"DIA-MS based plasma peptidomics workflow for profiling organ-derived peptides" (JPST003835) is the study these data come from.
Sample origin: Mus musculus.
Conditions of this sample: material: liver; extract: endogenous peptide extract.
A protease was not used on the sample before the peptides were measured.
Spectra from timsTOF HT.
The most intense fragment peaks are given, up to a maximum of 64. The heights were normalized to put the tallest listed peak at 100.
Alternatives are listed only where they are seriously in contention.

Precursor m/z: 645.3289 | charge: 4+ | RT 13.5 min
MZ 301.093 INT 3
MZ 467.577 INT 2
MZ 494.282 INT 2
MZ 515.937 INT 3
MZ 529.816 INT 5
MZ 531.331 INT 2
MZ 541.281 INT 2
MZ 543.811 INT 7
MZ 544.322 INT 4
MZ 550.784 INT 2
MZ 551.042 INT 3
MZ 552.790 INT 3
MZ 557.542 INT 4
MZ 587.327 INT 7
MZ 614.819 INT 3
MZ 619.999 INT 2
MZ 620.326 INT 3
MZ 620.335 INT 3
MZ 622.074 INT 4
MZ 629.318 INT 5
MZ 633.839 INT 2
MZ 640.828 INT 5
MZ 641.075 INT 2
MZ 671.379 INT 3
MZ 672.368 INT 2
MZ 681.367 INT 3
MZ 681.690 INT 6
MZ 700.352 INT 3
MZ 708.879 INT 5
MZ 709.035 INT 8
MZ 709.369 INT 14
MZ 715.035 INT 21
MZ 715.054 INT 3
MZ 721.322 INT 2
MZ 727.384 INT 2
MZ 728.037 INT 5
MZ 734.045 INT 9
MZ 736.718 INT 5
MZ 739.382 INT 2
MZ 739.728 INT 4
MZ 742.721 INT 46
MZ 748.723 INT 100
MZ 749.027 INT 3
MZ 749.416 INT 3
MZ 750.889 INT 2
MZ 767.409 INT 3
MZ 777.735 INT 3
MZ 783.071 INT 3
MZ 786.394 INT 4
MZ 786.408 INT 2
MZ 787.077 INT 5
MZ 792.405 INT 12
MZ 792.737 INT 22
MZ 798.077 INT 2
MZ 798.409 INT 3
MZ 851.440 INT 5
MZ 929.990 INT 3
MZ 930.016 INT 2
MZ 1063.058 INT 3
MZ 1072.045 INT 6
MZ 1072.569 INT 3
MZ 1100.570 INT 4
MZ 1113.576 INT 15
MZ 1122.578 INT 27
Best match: DKGDKKTITVSQDEGVRPSTTMQG (high, 99%)
Mods: none
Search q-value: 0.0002
Neutral mass: 2577.286 Da
Stretches of unproven order: D1-K6, T7-T9, Q12-D13, G15-V16, P18-S19, Q23-G24
Interpreted peaks:
MZ 301.093 INT 3 unknown
MZ 467.577 INT 2 unknown
MZ 494.282 INT 2 b9++
MZ 515.937 INT 3 b14+++
MZ 529.816 INT 5 unknown
MZ 531.331 INT 2 unknown
MZ 541.281 INT 2 unknown
MZ 543.811 INT 7 b10++
MZ 544.322 INT 4 unknown
MZ 550.784 INT 2 unknown
MZ 551.042 INT 3 unknown
MZ 552.790 INT 3 unknown
MZ 557.542 INT 4 unknown
MZ 587.327 INT 7 b11++
MZ 614.819 INT 3 unknown
MZ 619.999 INT 2 b17+++
MZ 620.326 INT 3 unknown
MZ 620.335 INT 3 b17+++ isotope
MZ 622.074 INT 4 unknown
MZ 629.318 INT 5 unknown
MZ 633.839 INT 2 unknown
MZ 640.828 INT 5 precursor-H2O++++
MZ 641.075 INT 2 precursor-NH3++++
MZ 671.379 INT 3 unknown
MZ 672.368 INT 2 b6
MZ 681.367 INT 3 b19+++
MZ 681.690 INT 6 unknown
MZ 700.352 INT 3 b13-NH3++
MZ 708.879 INT 5 b13++
MZ 709.035 INT 8 unknown
MZ 709.369 INT 14 unknown
MZ 715.035 INT 21 b20+++
MZ 715.054 INT 3 unknown
MZ 721.322 INT 2 y7
MZ 727.384 INT 2 unknown
MZ 728.037 INT 5 unknown
MZ 734.045 INT 9 unknown
MZ 736.718 INT 5 unknown
MZ 739.382 INT 2 unknown
MZ 739.728 INT 4 unknown
MZ 742.721 INT 46 unknown
MZ 748.723 INT 100 b21+++
MZ 749.027 INT 3 unknown
MZ 749.416 INT 3 unknown
MZ 750.889 INT 2 unknown
MZ 767.409 INT 3 unknown
MZ 777.735 INT 3 unknown
MZ 783.071 INT 3 unknown
MZ 786.394 INT 4 unknown
MZ 786.408 INT 2 unknown
MZ 787.077 INT 5 unknown
MZ 792.405 INT 12 b22+++
MZ 792.737 INT 22 b22+++ isotope
MZ 798.077 INT 2 unknown
MZ 798.409 INT 3 unknown
MZ 851.440 INT 5 b16++
MZ 929.990 INT 3 unknown
MZ 930.016 INT 2 unknown
MZ 1063.058 INT 3 b20-H2O++
MZ 1072.045 INT 6 b20++
MZ 1072.569 INT 3 unknown
MZ 1100.570 INT 4 unknown
MZ 1113.576 INT 15 b21-H2O++
MZ 1122.578 INT 27 b21++